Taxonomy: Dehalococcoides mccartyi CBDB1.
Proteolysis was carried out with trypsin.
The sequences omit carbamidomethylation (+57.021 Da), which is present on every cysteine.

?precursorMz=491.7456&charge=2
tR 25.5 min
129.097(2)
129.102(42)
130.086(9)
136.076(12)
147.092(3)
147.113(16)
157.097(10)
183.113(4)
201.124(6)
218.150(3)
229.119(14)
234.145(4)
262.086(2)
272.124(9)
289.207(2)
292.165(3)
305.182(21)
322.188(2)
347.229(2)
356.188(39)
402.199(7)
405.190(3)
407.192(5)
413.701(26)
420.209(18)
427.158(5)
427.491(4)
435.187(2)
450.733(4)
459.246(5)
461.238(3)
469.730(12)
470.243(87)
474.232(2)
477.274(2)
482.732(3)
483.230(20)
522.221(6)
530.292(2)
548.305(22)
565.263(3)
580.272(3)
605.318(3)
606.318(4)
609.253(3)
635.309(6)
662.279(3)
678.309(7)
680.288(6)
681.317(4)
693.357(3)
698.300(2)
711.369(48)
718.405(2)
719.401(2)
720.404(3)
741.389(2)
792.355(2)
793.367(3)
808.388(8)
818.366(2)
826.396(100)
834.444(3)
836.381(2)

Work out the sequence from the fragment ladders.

Precursor m/z 491.7456, charge 2+, neutral mass 981.477 Da.

y ladder as read from the C-terminus, with water plus a proton (19.018) as the base:
y1 147.113: +128.095 = K
y2 218.150: +71.037 = A
y3 305.182: +87.032 = S
y4 420.209: +115.027 = D
y5 548.305: +128.096 = K
y6 711.369: +163.064 = Y
y7 826.396: +115.027 = D
Going from the last y ion to the whole peptide (MH+): 156.09 = tentatively R, or G + V, order unknown

b-ion series, N-terminus onward, starting at 1.007 (a proton):
b 157.097: +156.090 = tentatively R, or G + V, order unknown
b 272.124: +115.027 = D
b 435.187: +163.063 = Y
b 678.309: +243.122 = tentatively D + K, or R + S, order unknown
b 836.381: +158.072 = tentatively A + S, or G + T, order unknown
From the last b ion to the whole peptide (MH+, less water): 128.09 = K

Partial sequence: {156.090}DYKDSAK.

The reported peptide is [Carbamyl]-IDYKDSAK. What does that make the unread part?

156.090 Da is [Carbamyl]-I, whose residues add up to 156.090.
Whole peptide: calculated 981.477 Da, measured 981.477.

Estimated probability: 85%
Assignments: a1 (129.102), y1-NH3 (130.086), imm. Y (136.076), y1 (147.113), b1 (157.097), y2-NH3 (201.124), y2 (218.150), b2 (272.124), internal YK (292.165), y3 (305.182), y6++ (356.188), y4-H2O (402.199), y7-NH3++ (405.190), a3 (407.192), y7++ (413.701), y4 (420.209), b3 (435.187), p-NH3++ (483.230), internal DYKD (522.221), y5-H2O (530.292), y5 (548.305), b5 (678.309), y6-H2O (693.357), y6 (711.369), y7-H2O (808.388), b7-H2O (818.366), y7 (826.396), b7 (836.381)